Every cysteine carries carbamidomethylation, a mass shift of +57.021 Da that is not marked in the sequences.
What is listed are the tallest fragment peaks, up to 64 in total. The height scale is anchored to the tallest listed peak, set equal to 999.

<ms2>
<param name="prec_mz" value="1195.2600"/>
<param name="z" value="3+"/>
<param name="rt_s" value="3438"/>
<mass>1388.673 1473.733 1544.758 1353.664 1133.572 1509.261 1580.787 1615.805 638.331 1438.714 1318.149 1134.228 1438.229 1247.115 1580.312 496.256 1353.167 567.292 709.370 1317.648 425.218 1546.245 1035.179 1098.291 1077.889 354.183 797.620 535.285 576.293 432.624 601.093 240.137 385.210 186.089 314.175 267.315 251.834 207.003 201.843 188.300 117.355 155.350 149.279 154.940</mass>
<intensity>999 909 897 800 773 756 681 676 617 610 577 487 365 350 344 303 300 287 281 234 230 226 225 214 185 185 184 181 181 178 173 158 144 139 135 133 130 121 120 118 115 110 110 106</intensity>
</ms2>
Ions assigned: y4 (576.293) | y23++ (1317.648) | y24++ (1353.167) | y25++ (1388.673) | y26++ (1438.229) | y27++ (1473.733) | y28++ (1509.261) | y29++ (1544.758) | y30++ (1580.312) | y31++ (1615.805) | y33+++ (1133.572) | b2 (186.089) | b4 (354.183) | b5 (425.218) | b6 (496.256) | b7 (567.292) | b8 (638.331) | b9 (709.370) | b28-NH3++ (1353.664) | b30-NH3++ (1438.714) | internal PAA (240.137) | y23++ iso1 (1318.149)
Leading candidate: ANPAAAAAAVAAAAAVTEDREPQHEELPGLDSQWR, probability 90%
Modifications: none
Monoisotopic mass: 3582.7451 Da
Mass error: +3.6 ppm
Share of listed intensity explained: 71%
From protein: Ubiquitin carboxyl-terminal hydrolase 11 (USP11, P51784)
Protein positions: 49-83
Protein's organism: Homo sapiens
Observed mass: 3582.758 Da
Residues whose order the peaks leave open: A1-N2, P3-A4, A13-D31, S32-R35

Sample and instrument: The sample originates from Homo sapiens. Fragmentation was carried out by HCD.